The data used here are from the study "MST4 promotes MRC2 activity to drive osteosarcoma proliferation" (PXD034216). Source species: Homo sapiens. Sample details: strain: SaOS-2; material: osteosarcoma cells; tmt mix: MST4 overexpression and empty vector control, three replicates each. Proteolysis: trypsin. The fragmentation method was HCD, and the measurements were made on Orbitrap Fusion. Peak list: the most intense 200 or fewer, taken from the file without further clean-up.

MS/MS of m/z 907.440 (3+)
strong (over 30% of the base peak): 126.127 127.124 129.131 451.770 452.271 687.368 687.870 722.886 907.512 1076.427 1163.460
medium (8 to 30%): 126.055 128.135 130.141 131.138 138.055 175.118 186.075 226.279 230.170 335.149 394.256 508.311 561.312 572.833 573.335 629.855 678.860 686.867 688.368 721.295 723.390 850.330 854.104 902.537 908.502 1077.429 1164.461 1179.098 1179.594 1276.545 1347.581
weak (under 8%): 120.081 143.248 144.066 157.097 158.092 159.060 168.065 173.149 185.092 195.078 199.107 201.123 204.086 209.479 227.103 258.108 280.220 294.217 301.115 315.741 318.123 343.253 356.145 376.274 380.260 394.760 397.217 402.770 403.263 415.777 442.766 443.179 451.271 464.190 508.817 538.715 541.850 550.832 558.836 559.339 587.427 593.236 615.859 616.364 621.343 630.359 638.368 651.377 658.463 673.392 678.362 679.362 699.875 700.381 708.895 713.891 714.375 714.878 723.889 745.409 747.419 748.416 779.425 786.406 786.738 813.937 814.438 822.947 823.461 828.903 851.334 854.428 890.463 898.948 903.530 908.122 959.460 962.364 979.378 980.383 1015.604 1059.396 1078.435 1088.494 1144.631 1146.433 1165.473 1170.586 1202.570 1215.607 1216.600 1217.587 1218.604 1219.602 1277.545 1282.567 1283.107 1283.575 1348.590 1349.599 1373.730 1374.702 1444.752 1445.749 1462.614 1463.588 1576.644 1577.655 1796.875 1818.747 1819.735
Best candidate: (tmt)-K(tmt)AEDIENDALSPEEQEEC(cam)R
P(correct): 99%
Molecular formula: C106[13C]8H184N28[15N]2O44S
Precursor neutral mass: 2719.298 Da
Fragment matches: y(1) (175.118) | y(2) (335.149) | y(3) (464.190) | y(4) (593.236) | y(5) (721.295) | y(6) (850.330) | y(7) (979.378) | y(8) (1076.427) | y(8)++ (538.715) | y(9) (1163.460) | y(10) (1276.545) | y(11) (1347.581) | y(12) (1462.614) | y(13) (1576.644) | b(1) (587.427) | b(1)++ (294.217) | b(2) (658.463) | b(3)++ (394.256) | b(4) (902.537) | b(4)++ (451.770) | b(5)++ (508.311) | b(6)++ (572.833) | b(7)++ (629.855) | b(8) (1373.730) | b(8)++ (687.368) | b(9) (1444.752) | b(9)++ (722.886) | b(10)++ (779.425) | b(11)++ (822.947) | y(1)-NH3 (158.092) | y(2)-NH3 (318.123) | y(8)-NH3 (1059.396) | y(9)-NH3 (1146.433) | b(4)-H2O++ (442.766) | b(7)-NH3++ (621.343) | b(8)-H2O++ (678.362) | b(8)-NH3++ (678.860) | b(9)-NH3++ (714.375) | b(11)-H2O++ (813.937) | int SP-CO (157.097) | int SP (185.092) | int PE-CO (199.107) | int LS (201.123) | int PE (227.103) | int EQ (258.108) | int NDA (301.115) | int PEE (356.145) | int SPEE (443.179) | tag ion (230.170) | reporter ion (126.127) | reporter ion (127.124) | reporter ion (128.135) | reporter ion (129.131) | reporter ion (130.141) | reporter ion (131.138) | b(3)++ isotope (394.760) | b(4)++ isotope (452.271) | b(5)++ isotope (508.817) | b(6)++ isotope (573.335) | b(7)++ isotope (630.359) | b(8)-NH3++ isotope (679.362) | b(8)++ isotope (687.870) | b(8)++ 2nd isotope (688.368) | b(9)-NH3++ isotope (714.878) | b(9)++ isotope (723.390) | b(9)++ 2nd isotope (723.889) | b(11)-H2O++ isotope (814.438) | y(6) isotope (851.334) | y(7) isotope (980.383) | y(8) isotope (1077.429) | y(8) 2nd isotope (1078.435) | y(9) isotope (1164.461) | y(9) 2nd isotope (1165.473) | y(10) isotope (1277.545) | y(11) isotope (1348.590) | y(11) 2nd isotope (1349.599) | b(9) isotope (1445.749) | y(13) isotope (1577.655)